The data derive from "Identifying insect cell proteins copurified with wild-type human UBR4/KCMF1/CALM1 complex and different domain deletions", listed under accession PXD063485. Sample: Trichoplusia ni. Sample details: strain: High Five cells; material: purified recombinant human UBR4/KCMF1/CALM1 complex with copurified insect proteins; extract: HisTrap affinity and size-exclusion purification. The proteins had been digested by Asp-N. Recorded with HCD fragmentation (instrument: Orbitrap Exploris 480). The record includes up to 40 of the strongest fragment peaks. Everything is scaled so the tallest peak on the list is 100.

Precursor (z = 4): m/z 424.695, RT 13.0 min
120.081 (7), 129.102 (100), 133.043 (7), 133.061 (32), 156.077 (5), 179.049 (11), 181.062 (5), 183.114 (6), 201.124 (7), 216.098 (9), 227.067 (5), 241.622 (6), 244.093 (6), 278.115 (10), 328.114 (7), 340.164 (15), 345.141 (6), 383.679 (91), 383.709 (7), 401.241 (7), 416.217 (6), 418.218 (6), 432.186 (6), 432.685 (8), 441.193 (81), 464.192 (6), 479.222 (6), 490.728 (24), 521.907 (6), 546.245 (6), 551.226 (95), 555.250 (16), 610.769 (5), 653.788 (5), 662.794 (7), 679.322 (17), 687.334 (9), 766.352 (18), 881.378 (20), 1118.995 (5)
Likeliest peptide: DQKSQEVDSKSREC[+57.0215]
P(correct): 0.99
Chemical formula: C65H110N22O29S
Intensity explained: 65%
From protein: Kinesin-like protein (LOC113504608, A0A7E5WR31)
Order taken from the database: D1-Q2, S4-Q5, R12-E13
Annotation:
179.049,y1
464.192,y3
551.226,y4
679.322,y5
340.164,y5^2
766.352,y6
383.679,y6^2
881.378,y7
441.193,y7^2
490.728,y8^2
555.250,y9^2
662.794,y11^2
244.093,b2
432.186,y7-H2O^2
546.245,y9-H2O^2
610.769,y10-NH3^2
653.788,y11-H2O^2
227.067,b2-NH3
216.098,a2
345.141,internal SQE
133.043,immonium C(cam)